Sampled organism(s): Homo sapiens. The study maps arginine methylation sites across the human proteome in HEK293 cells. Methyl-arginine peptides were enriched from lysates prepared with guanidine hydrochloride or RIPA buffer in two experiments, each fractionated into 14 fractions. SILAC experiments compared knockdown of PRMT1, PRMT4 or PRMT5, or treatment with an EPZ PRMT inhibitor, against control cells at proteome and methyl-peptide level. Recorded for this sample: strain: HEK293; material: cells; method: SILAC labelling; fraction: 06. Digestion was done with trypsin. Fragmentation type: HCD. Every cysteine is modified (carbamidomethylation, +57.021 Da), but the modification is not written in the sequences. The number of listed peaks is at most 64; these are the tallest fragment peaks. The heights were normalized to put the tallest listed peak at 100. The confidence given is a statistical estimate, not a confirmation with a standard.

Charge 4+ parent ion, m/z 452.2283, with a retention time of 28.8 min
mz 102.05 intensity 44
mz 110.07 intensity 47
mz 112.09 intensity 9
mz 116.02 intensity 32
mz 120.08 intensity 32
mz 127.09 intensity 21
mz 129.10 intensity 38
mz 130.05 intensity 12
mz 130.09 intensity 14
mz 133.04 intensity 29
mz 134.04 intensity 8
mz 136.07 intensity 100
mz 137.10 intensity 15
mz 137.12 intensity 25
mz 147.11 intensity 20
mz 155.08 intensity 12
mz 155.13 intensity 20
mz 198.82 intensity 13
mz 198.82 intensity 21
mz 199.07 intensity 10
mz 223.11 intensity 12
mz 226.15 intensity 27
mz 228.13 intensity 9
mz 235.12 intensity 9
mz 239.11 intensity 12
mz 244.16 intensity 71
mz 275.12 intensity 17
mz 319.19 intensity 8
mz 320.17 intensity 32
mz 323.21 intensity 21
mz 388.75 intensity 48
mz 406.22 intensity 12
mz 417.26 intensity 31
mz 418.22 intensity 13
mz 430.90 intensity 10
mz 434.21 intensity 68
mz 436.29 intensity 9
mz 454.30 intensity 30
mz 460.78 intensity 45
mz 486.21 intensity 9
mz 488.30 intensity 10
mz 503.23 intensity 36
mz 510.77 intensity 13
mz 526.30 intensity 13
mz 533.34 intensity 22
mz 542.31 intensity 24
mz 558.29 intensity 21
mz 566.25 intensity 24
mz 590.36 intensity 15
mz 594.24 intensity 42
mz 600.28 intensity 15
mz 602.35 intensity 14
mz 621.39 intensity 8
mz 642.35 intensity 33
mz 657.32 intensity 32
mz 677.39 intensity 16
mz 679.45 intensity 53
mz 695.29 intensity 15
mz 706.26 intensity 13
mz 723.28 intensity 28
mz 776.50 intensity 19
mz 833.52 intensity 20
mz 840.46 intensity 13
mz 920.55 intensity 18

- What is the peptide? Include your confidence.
  RYNCEYSGPPKPLPK
Estimated confidence: almost certain, 99%
Lower-ranked matches: none found

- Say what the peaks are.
  136.07 imm Y, 244.16 y2, 434.21 b3, 679.45 y6, 388.75 y7++, 460.78 y9++, 102.05 imm E, 594.24 b4, 129.10 y1-H2O, 320.17 b2, 417.26 y8++, 454.30 y4, 133.04 imm C(cam), 723.28 b5, 226.15 y2-H2O, 542.31 y10++, 566.25 a4, 533.34 int. PPKPL, 323.21 int. PPK, 127.09 int. GP-CO, 147.11 y1, 833.52 y8, 776.50 y7, 920.55 y9, 695.29 a5, 130.09 y1-NH3, 706.26 b5-NH3, 406.22 a3, 155.08 int. GP, 436.29 y4-H2O, 112.09 imm R-NH3, 134.04 imm C(cam) 13C

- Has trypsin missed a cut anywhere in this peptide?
  Cleavage did not occur after R1; the total is 1.